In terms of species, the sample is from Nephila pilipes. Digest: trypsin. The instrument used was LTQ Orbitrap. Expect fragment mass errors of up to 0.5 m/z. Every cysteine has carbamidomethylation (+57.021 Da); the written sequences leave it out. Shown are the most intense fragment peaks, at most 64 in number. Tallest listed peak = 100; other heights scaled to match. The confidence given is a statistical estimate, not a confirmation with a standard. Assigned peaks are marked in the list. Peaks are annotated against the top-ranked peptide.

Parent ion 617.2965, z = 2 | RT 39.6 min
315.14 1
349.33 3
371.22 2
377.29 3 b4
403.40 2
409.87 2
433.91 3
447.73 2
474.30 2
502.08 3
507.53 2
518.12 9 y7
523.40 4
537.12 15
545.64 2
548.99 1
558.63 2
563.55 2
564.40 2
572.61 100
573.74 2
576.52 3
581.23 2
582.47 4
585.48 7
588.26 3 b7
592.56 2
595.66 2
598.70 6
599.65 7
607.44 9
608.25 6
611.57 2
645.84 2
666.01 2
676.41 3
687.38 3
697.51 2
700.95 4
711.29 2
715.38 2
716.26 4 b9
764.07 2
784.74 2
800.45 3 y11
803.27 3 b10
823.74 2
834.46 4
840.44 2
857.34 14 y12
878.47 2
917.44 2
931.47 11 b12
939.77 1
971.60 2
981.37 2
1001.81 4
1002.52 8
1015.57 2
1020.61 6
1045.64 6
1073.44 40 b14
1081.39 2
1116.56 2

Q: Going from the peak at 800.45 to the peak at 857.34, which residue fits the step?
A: The peaks are 56.89 apart, matching glycine (G) with residue mass 57.02.

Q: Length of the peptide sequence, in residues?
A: Its length is 16 residues.

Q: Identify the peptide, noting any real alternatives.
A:
  GVGYGPGGASGAAAAA [99%]

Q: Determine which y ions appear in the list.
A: y7, y11 and y12.

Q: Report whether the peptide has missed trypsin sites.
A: No missed sites.

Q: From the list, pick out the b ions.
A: b4, b7, b9, b10, b12 and b14.

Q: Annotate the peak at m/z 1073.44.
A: m/z 1073.44 = b14; the first 14 residues (GVGYGPGGASGAAA), charge 1+.